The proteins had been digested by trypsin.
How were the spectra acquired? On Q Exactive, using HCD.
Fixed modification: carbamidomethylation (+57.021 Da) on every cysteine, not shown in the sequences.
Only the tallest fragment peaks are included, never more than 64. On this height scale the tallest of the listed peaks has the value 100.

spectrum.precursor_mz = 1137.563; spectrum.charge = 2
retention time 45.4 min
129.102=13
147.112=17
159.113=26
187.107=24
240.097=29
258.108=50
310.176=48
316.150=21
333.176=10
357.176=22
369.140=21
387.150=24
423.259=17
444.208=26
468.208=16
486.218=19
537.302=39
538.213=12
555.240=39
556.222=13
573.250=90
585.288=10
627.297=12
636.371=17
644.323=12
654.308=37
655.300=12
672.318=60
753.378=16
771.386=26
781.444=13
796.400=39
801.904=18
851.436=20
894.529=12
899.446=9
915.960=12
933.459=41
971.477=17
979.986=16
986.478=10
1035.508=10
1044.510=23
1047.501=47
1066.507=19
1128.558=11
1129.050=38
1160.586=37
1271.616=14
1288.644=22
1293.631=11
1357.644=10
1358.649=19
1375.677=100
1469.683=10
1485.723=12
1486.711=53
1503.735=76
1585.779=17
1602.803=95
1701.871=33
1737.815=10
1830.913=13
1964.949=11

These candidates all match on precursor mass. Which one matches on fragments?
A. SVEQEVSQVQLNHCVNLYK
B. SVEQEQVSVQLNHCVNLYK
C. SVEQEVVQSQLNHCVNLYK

It is C, SVEQEVVQSQLNHCVNLYK. A count of matched b and y ions gives 26 for A, 23 for B and 30 for C.

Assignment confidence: 99%
Explained peaks: 129.102 y1-H2O, 147.112 y1, 159.113 a2, 187.107 b2, 240.097 internal-EQ-H2O, 258.108 internal-EQ, 310.176 y2, 316.150 b3, 357.176 internal-VEQ, 369.140 internal-EQE-H2O, 387.150 internal-EQE, 423.259 y3, 444.208 b4, 486.218 internal-VEQE, 537.302 y4, 555.240 b5-H2O, 556.222 b5-NH3, 573.250 b5, 636.371 y5, 644.323 a6, 654.308 b6-H2O, 672.318 b6, 753.378 b7-H2O, 771.386 b7, 796.400 y6, 801.904 y13^2, 851.436 y14^2, 899.446 b8, 915.960 y15^2, 933.459 y7, 971.477 y16-NH3^2, 979.986 y16^2, 986.478 b9, 1035.508 y17-H2O^2, 1044.510 y17^2, 1047.501 y8, 1128.558 parent-H2O^2, 1129.050 parent-NH3^2, 1160.586 y9, 1271.616 y10-NH3, 1288.644 y10, 1358.649 y11-NH3, 1375.677 y11, 1485.723 y12-H2O, 1486.711 y12-NH3, 1503.735 y12, 1585.779 y13-NH3, 1602.803 y13, 1701.871 y14, 1737.815 b15, 1830.913 y15, 1964.949 b17